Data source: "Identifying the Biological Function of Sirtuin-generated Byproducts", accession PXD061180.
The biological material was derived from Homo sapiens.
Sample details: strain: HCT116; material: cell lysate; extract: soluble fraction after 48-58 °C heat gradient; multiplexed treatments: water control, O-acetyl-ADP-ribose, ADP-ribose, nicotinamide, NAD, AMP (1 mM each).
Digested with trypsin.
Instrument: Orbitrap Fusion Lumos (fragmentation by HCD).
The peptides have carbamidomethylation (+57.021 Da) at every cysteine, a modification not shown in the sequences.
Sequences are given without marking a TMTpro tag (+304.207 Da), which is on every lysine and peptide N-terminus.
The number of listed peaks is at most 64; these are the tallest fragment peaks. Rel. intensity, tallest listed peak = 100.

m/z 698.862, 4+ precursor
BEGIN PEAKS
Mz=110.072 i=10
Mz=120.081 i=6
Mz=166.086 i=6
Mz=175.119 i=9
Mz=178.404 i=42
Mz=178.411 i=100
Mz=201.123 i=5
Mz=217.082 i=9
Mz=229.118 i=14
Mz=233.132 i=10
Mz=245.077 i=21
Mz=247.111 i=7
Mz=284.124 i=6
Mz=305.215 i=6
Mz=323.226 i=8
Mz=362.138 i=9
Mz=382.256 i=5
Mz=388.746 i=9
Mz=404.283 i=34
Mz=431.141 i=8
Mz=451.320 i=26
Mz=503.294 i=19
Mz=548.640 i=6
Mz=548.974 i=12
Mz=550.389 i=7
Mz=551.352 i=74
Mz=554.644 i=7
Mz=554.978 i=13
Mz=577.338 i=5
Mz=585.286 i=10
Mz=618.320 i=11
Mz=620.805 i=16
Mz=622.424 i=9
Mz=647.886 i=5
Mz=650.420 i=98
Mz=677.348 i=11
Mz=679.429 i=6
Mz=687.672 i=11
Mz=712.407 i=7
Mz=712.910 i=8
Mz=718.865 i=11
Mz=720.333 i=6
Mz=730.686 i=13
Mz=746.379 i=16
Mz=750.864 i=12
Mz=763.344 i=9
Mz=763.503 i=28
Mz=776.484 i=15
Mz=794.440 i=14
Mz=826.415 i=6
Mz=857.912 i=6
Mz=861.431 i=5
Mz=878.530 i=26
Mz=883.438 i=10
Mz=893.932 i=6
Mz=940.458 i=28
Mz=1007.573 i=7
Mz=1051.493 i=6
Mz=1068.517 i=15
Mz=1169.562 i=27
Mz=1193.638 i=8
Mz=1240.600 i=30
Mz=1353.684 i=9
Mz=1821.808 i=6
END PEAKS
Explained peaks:
* 175.12 = y1
* 503.29 = y4
* 618.32 = y5
* 746.38 = y6
* 883.44 = y7
* 940.46 = y8
* 1068.52 = y9
* 1169.56 = y10
* 585.29 = y10 2+
* 1240.60 = y11
* 620.81 = y11 2+
* 1353.68 = y12
* 677.35 = y12 2+
* 750.86 = y13 2+
* 857.91 = y15 2+
* 404.28 = b1
* 551.35 = b2
* 650.42 = b3
* 763.50 = b4
* 878.53 = b5
* 1007.57 = b6
* 1193.64 = b8
* 1051.49 = y9-NH3
* 718.87 = y13-CH4SO 2+
* 622.42 = a3
* 201.12 = internal SI
* 217.08 = internal DE-CO
* 229.12 = internal LD
* 245.08 = internal DE
* 247.11 = internal VM[Oxidation]
* 362.14 = internal DVM[Oxidation]
* 431.14 = internal DEAD
* 110.07 = immonium H
* 120.08 = immonium F
* 305.22 = cleaved tag
Ranking: {"VFVLDEADVM[Oxidation]IATQGHQDQSIR": "99%"}
PTMs: oxidation on M10
Formula: C114[13C]7H195N31[15N]2O40S
Calculated mass: 2791.4135 Da
Cleavages seen: 19 of 21
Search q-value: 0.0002